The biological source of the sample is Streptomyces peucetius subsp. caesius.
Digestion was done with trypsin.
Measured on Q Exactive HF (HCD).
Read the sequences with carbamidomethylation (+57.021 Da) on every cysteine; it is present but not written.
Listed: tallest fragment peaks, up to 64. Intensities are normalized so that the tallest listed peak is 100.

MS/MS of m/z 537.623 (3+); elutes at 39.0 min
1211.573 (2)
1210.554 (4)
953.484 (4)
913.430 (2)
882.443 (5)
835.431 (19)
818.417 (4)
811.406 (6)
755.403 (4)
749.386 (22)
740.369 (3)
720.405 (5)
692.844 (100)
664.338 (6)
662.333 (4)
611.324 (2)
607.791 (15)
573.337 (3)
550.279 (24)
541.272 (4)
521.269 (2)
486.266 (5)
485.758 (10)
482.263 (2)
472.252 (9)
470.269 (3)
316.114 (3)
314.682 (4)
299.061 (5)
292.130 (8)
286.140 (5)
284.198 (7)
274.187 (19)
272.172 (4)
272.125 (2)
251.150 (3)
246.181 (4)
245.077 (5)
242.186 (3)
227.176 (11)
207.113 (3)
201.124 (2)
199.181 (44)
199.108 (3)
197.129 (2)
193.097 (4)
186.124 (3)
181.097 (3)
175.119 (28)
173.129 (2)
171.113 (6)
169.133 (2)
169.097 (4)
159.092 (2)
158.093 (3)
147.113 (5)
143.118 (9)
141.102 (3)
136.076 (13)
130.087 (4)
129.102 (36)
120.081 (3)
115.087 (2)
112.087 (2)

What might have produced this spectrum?
LLGLDEAAAERPAER, confident, 99%

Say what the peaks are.
175.119 (y1), 472.252 (y4), 314.682 (y5 2+), 485.758 (y9 2+), 550.279 (y10 2+), 607.791 (y11 2+), 664.338 (y12 2+), 692.844 (y13 2+), 749.386 (y14 2+), 227.176 (b2), 284.198 (b3), 158.093 (y1-NH3), 611.324 (y5-NH3), 740.369 (y6-NH3), 811.406 (y7-NH3), 882.443 (y8-NH3), 953.484 (y9-NH3), 541.272 (y10-H2O 2+), 199.181 (a2), 141.102 (int PA-CO), 143.118 (int LG-CO), 169.097 (int PA), 171.113 (int LG), 245.077 (int DE), 272.125 (int EAA), 286.140 (int GLD), 316.114 (int DEA), 112.087 (Imm-R-NH3)

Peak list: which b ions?
b2 and b3.